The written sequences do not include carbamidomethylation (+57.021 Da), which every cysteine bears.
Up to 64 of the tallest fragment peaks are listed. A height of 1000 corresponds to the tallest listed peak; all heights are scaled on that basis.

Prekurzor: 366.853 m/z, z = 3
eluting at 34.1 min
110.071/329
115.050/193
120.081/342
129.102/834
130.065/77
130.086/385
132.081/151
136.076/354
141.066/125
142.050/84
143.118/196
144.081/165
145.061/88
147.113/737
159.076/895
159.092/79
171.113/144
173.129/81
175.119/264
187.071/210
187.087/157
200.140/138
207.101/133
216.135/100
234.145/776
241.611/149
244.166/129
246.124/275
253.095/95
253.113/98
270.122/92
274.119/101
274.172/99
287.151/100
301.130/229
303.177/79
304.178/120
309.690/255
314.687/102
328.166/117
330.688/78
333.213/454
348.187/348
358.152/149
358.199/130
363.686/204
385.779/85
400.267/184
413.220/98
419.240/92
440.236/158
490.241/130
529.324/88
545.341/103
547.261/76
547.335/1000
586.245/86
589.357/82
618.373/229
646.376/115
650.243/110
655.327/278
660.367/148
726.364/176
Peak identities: y1 = 175.119, y2 = 303.177, y3 = 440.236, y5 = 655.327, y5^2 = 328.166, y6 = 726.364, y6^2 = 363.686, y7^2 = 413.220, b2 = 274.119, a2 = 246.124, Imm-H = 110.071, Imm-W = 159.092
Best match: SWVASQHQR, 0.99
Modifications: none | Molecular formula: C47H71N17O14 | Calculated monoisotopic mass: 1097.5366 Da | Intensity explained: 16% | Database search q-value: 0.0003 | Order not shown by the fragments: S1-W2, S5-Q6

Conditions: The proteins were cleaved with trypsin. The spectra come from Orbitrap Exploris 480, and fragmentation was by HCD.